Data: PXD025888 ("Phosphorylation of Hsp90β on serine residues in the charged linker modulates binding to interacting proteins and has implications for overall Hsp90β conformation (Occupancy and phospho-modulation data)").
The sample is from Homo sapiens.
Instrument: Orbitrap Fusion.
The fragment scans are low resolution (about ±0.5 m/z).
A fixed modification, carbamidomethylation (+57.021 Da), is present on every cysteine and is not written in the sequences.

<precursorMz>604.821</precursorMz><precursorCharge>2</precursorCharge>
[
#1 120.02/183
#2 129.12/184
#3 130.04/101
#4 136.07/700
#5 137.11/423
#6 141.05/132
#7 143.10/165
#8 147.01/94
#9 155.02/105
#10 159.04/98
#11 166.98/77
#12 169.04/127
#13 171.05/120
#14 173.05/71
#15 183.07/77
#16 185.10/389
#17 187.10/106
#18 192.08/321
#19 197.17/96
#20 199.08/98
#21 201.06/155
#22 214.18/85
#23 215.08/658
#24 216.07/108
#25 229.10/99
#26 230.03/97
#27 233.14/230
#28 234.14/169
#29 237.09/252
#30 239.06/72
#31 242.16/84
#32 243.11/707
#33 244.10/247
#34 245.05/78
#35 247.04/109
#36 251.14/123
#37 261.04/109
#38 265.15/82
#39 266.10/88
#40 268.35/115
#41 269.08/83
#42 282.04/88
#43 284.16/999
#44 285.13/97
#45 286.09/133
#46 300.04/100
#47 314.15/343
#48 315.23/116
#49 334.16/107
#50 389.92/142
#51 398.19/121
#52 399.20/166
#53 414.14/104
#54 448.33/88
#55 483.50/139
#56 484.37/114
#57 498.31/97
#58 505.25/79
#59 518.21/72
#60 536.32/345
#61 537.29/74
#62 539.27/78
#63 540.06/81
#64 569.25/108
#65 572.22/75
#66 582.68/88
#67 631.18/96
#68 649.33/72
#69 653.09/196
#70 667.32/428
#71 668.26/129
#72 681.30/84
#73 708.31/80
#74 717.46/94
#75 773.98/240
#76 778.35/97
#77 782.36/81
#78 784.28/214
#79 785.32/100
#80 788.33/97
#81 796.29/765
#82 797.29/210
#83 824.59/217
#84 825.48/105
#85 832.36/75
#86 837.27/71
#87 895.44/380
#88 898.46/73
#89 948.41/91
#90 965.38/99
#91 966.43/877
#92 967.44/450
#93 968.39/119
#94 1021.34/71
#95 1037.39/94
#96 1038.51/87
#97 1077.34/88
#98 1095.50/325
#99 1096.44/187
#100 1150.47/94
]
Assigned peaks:
m/z 166.98: y_1-H2O
m/z 185.10: y_1
m/z 215.08: a_2
m/z 243.11: b_2
m/z 269.08: y_2-NH3
m/z 286.09: y_2 or a_3
m/z 314.15: b_3
m/z 334.16: y_5^2
m/z 399.20: y_3
m/z 448.33: y_7^2
m/z 518.21: y_4-H2O
m/z 536.32: y_4
m/z 537.29: y_4 isotope
m/z 539.27: y_9-H2O^2
m/z 649.33: y_5-H2O
m/z 667.32: y_5
m/z 668.26: y_5 isotope
m/z 778.35: y_6-H2O
m/z 796.29: y_6
m/z 797.29: y_6 isotope
m/z 895.44: y_7
m/z 966.43: y_8
m/z 967.44: y_8 isotope
m/z 1095.50: y_9
m/z 1096.44: y_9 isotope
Hits:
1. IEAVEMHLTR[+10.0083] (near certain, 99%)
PTMs: a heavy SILAC label on R10; Formula: C45[13C]6H87N11[15N]4O16S; Theoretical neutral mass: 1207.6259 Da; Intensity explained: 41%; Bonds covered: 8 of 9; Protein's organism: Homo sapiens; Neutral mass: 1207.627 Da; Residues whose order the peaks leave open: L8-T9